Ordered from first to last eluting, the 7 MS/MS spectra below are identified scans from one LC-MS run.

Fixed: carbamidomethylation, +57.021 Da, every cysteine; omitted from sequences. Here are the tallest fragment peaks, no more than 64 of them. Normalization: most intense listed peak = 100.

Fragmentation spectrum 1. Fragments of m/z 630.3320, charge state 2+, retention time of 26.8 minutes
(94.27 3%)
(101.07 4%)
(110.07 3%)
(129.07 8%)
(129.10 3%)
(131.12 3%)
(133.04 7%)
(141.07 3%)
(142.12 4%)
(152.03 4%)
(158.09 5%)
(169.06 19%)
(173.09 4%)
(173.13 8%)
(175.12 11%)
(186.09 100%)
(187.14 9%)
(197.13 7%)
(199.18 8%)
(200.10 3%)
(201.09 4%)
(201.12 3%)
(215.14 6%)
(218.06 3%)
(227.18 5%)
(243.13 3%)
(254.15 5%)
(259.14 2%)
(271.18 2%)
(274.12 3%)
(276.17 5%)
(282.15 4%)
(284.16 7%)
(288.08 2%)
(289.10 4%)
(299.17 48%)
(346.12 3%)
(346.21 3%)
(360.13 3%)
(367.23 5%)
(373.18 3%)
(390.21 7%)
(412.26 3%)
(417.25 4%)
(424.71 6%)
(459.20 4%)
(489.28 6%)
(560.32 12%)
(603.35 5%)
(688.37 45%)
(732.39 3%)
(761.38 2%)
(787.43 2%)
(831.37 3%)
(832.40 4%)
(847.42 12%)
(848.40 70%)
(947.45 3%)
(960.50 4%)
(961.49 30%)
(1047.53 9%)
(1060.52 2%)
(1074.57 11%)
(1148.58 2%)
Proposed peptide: GQLLCGAAVNTR 99%
Bond coverage: 9 of 11
Ion assignments: b2 186.09, y8 848.40, b3 299.17, y7 688.37, y9 961.49, b2-NH3 169.06, y5 560.32, y1 175.12, y10 1074.57, internal GA 129.07, internal LL-CO 199.18, y3 390.21, immonium C(cam) 133.04, y4 489.28, y8^2 424.71, a2 158.09, y2 276.17, internal LL 227.18, internal CGA 289.10, b3-NH3 282.15, immonium Q 101.07, internal CGAA 360.13, internal LC 274.12, y8-NH3 831.37, b4 412.26, y3-NH3 373.18, internal CG 218.06, internal GAA 200.10, a3 271.18, y2-NH3 259.14

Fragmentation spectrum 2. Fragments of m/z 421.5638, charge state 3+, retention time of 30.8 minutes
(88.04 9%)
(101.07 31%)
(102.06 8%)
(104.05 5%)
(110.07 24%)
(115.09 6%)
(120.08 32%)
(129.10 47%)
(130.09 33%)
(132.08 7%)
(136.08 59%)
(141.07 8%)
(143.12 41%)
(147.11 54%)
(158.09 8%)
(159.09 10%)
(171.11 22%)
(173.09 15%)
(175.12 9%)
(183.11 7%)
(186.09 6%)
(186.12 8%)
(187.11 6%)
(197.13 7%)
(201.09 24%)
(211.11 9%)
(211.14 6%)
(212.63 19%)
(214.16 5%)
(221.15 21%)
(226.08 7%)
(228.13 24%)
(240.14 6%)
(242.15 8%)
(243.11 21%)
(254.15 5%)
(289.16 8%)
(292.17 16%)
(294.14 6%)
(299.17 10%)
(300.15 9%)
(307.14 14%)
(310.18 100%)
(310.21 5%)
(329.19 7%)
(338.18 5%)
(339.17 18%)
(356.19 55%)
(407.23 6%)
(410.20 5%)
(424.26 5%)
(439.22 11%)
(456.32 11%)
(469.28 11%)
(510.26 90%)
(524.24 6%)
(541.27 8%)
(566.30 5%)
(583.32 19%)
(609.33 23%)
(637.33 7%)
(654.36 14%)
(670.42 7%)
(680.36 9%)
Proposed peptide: LNQINAVAEYK 99%
Bond coverage: 9 of 10
Ion assignments: y2 310.18, y4 510.26, immonium Y 136.08, b3 356.19, y1 147.11, y1-H2O 129.10, internal AV-CO 143.12, y1-NH3 130.09, immonium Q 101.07, b2 228.13, internal AE 201.09, y5 609.33, internal AV 171.11, internal NQ 243.11, b5 583.32, b3-NH3 339.17, y2-H2O 292.17, internal AE-CO 173.09, b6 654.36, y3 439.22, b4 469.28, internal INA 299.17, b2-NH3 211.11, y6 680.36, internal VAE 300.15, immonium E 102.06, internal NA-CO 158.09, internal QI 242.15, b6-NH3 637.33, internal NA 186.09, b3-H2O 338.18, internal QI-CO 214.16, b5-NH3 566.30

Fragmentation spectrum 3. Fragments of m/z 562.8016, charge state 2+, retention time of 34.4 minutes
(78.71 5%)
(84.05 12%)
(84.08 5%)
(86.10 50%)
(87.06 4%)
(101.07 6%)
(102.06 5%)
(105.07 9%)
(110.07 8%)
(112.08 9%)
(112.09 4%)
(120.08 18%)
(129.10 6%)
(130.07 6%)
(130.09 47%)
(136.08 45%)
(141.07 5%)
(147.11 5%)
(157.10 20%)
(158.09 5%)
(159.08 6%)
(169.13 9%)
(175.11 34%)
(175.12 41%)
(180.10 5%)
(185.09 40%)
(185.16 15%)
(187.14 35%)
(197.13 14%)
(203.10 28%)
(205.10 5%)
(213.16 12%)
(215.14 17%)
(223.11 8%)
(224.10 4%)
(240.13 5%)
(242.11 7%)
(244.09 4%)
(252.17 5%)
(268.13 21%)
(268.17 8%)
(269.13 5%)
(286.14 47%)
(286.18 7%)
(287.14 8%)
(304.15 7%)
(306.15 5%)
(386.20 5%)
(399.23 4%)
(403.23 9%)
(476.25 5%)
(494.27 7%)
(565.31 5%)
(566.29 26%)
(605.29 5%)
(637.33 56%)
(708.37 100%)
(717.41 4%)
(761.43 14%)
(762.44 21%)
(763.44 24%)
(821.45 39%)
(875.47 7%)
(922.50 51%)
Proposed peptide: TTTLAAYVER 99%
Bond coverage: 7 of 9
Ion assignments: y6 708.37, y5 637.33, y8 922.50, immonium L/I 86.10, b3-H2O 286.14, immonium Y 136.08, y1 175.12, b2-H2O 185.09, internal TL-CO 187.14, a2 175.11, b2 203.10, y4 566.29, internal TL 215.14, internal TL-H2O 197.13, immonium E-H2O 84.05, y3 403.23, y2-NH3 287.14, internal TLA-H2O 268.17, b3 304.15, internal TLA 286.18, y3-NH3 386.20, internal AAY 306.15, y1-NH3 158.09, immonium E 102.06, b4-H2O 399.23, immonium R-NH3 112.09

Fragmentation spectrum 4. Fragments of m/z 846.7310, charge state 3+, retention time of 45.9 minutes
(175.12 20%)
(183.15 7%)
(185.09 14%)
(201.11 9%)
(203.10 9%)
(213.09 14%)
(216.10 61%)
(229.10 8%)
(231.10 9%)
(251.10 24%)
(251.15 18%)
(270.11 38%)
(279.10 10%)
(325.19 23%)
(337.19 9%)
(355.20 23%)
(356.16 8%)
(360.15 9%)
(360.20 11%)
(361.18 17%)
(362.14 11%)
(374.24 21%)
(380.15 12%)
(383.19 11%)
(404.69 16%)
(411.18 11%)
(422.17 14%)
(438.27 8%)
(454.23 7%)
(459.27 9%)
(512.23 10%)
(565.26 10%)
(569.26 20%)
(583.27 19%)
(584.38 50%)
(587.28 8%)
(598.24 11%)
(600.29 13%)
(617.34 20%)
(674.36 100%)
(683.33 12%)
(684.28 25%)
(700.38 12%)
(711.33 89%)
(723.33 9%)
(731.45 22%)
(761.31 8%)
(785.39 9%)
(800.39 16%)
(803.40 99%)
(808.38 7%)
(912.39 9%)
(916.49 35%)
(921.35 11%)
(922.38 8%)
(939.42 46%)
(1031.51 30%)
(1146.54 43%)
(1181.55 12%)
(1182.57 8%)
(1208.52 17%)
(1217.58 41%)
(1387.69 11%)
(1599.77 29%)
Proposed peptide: LHCTAQPMPDGLADDIEGGTVNAR 99%
Bond coverage: 19 of 23
Ion assignments: y7 674.36, y8 803.40, b6 711.33, internal GGT 216.10, b8 939.42, y11 1146.54, y12 1217.58, internal PDG 270.11, y9 916.49, y10 1031.51, y16 1599.77, internal PDGLAD 569.26, y1 175.12, y6 617.34, b5 583.27, b2 251.15, b11 1208.52, y16^2 800.39, b7^2 404.69, internal PD-CO 185.09, internal PD 213.09, y12-H2O^2 600.29, a6 683.33, internal PDGL 383.19, b3 411.18, y3 360.20, y14 1387.69, b4 512.23, b5-H2O 565.26, internal PM-CO 201.11, y8-H2O 785.39, y4 459.27, b8-NH3 922.38, b6^2 356.16, internal PM 229.10, b7 808.38, internal PDGLA 454.23

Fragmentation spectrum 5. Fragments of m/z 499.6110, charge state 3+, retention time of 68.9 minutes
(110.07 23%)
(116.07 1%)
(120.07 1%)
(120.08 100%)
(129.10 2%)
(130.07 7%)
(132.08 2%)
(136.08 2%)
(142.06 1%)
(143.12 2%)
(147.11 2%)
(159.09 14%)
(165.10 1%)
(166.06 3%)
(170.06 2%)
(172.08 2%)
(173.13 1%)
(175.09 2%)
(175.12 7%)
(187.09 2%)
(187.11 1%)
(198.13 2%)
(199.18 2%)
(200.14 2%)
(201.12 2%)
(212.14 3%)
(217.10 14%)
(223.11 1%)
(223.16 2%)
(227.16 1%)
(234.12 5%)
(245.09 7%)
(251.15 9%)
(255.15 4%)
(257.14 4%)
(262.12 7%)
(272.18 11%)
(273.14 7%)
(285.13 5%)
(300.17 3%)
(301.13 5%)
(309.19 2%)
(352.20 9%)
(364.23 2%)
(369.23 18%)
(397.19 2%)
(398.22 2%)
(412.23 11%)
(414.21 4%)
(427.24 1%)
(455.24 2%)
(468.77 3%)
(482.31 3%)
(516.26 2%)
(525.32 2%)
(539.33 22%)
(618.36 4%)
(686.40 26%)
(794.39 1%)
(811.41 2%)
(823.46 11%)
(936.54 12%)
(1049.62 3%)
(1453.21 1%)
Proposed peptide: FNWILHFGLPPR 99%
Bond coverage: 10 of 11
Ion assignments: immonium F 120.08, y6 686.40, immonium H 110.07, y5 539.33, y3 369.23, immonium W 159.09, y8 936.54, y7 823.46, y7^2 412.23, y2 272.18, internal LH 251.15, y3-NH3 352.20, b2 262.12, internal NW-CO 273.14, b2-NH3 245.09, y1 175.12, internal NW 301.13, a2 234.12, internal HF 285.13, y10^2 618.36, internal NWI 414.21, y2-NH3 255.15, internal HF-CO 257.14, internal WI 300.17, y8^2 468.77, y4 482.31, y9 1049.62, internal LH-CO 223.16, internal ILH 364.23, y9^2 525.32, internal LHF 398.22, internal LHFG 455.24

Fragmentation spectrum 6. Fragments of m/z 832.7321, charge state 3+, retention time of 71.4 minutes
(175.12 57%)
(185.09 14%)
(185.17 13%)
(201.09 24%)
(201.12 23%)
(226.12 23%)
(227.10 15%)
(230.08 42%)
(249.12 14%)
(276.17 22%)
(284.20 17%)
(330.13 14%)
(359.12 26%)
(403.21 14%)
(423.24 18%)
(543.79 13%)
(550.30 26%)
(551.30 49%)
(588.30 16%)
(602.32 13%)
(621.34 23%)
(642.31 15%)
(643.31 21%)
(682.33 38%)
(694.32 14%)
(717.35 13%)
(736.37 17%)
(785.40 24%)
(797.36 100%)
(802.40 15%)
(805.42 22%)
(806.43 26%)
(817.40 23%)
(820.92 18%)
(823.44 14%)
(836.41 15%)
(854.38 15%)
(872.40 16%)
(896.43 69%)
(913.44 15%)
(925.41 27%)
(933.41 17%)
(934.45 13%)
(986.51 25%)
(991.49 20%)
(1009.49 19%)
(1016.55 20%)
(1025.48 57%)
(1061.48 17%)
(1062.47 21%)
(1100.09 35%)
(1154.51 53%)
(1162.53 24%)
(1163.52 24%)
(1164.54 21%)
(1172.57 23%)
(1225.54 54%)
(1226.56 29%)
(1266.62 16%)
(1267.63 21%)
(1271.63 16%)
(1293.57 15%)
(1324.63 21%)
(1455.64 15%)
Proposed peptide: GEPAGPQVATTYVAEEVDMQFTR 99%
Bond coverage: 13 of 22
Ion assignments: y6 797.36, y7 896.43, y1 175.12, y8 1025.48, y10 1225.54, y9 1154.51, y4 551.30, y5 682.33, internal AE 201.09, b12 1172.57, internal PQ 226.12, y2 276.17, y11 1324.63, b11-H2O 991.49, b11 1009.49, y3 423.24, b8 736.37, y15-NH3^2 872.40, b13 1271.63, internal EP 227.10, internal FT 249.12, internal AEE 330.13

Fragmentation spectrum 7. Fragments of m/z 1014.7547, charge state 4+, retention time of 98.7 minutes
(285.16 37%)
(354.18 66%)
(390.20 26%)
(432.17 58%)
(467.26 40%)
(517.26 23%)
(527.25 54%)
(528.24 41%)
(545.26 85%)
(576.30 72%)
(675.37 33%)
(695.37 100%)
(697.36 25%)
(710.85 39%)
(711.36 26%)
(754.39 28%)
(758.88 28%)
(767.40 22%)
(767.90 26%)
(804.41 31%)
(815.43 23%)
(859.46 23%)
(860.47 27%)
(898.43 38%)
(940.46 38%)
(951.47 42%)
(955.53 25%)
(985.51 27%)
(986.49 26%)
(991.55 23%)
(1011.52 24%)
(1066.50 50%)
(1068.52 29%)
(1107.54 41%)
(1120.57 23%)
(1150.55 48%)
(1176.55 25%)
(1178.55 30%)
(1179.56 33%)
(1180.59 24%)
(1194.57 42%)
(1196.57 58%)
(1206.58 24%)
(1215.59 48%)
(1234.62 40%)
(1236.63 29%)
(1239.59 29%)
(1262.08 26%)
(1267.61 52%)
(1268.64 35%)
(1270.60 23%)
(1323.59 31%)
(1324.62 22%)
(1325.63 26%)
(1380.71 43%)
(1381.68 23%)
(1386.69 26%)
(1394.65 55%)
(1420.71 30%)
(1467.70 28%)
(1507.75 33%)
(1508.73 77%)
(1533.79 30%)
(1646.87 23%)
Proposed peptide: STENLPQQILDFLQESNEFNSIQLAQQWNLDHQK 90%
Bond coverage: 15 of 33
Ion assignments: internal PQQILD 695.37, b5 545.26, y12 1508.73, internal PQQ 354.18, y9 1196.57, b4 432.17, y4 527.25, y10 1267.61, y19^2 1150.55, y11 1380.71, internal LPQQ 467.26, y7 940.46, b8 898.43, y9-NH3 1179.56, y9-H2O 1178.55, y8 1068.52, y6 754.39, y16^2 985.51, b12 1386.69, b9 1011.52, y20-NH3^2 1206.58, a5 517.26, y21-NH3^2 1270.60

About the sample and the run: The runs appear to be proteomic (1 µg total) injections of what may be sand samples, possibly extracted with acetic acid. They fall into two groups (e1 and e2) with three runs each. Proteolysis: trypsin. Fragmentation mode: HCD.